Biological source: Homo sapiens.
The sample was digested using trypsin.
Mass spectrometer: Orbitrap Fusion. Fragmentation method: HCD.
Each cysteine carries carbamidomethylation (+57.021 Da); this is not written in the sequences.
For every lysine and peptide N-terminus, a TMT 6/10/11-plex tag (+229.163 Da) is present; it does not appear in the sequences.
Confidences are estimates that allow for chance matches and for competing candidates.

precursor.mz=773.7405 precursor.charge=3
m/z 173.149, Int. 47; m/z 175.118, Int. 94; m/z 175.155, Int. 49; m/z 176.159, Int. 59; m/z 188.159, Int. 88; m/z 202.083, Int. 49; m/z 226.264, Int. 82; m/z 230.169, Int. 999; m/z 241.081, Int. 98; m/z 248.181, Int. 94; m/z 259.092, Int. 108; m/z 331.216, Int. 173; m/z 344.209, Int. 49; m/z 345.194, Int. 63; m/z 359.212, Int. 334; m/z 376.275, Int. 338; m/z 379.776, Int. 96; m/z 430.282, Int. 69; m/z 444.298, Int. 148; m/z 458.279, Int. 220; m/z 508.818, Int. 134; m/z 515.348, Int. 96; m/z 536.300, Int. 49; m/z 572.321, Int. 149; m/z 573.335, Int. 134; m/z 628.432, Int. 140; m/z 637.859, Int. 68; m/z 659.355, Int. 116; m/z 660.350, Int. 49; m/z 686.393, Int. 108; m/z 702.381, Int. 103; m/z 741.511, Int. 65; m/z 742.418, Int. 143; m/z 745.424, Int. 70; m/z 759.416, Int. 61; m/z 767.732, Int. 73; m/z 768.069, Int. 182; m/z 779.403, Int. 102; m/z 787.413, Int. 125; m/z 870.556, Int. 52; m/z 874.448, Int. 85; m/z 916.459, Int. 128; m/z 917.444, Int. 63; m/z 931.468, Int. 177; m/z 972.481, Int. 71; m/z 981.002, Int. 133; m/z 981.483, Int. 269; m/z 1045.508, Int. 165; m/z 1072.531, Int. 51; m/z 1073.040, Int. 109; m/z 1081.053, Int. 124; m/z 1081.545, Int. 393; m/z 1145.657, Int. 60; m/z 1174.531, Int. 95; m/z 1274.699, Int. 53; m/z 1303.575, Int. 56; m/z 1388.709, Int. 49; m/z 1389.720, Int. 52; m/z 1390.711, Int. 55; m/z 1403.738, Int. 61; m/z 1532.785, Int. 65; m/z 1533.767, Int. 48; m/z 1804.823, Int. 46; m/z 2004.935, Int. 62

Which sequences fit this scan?
* EVNSQEEEEEELLRK, probability 0.99

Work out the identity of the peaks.
internal-NS (202.083), whole tag (230.169), internal-EE-H2O (241.081), internal-EE (259.092), a1 (331.216), b1 (359.212), y1 (376.275), y4²⁺ (379.776), a2 (430.282), y5²⁺ (444.298), b2 (458.279), y6²⁺ (508.818), y2-NH3 (515.348), b3 (572.321), y7²⁺ (573.335), y3-NH3 (628.432), y8²⁺ (637.859), b4 (659.355), y9²⁺ (702.381), y4-NH3 (741.511), a5 (759.416), precursor-H2O³⁺ (767.732), precursor-NH3³⁺ (768.069), b5 (787.413), y5-NH3 (870.556), y12²⁺ (874.448), b6 (916.459), y13²⁺ (931.468), b14²⁺ (972.481), y14²⁺ (981.002), b7 (1045.508), y7 (1145.657), b8 (1174.531), y8 (1274.699), b9 (1303.575), y9 (1403.738), y10 (1532.785)

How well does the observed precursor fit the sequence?
A theoretical m/z of 773.7409 puts the error at -0.5 ppm.

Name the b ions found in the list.
b1, b2, b3, b4, b5, b6, b7, b8, b9 and b14.

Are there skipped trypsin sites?
1, C-terminal to R14.

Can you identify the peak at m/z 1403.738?
m/z 1403.738, ion y9, the last 9 residues (EEEEELLRK), charge 1+.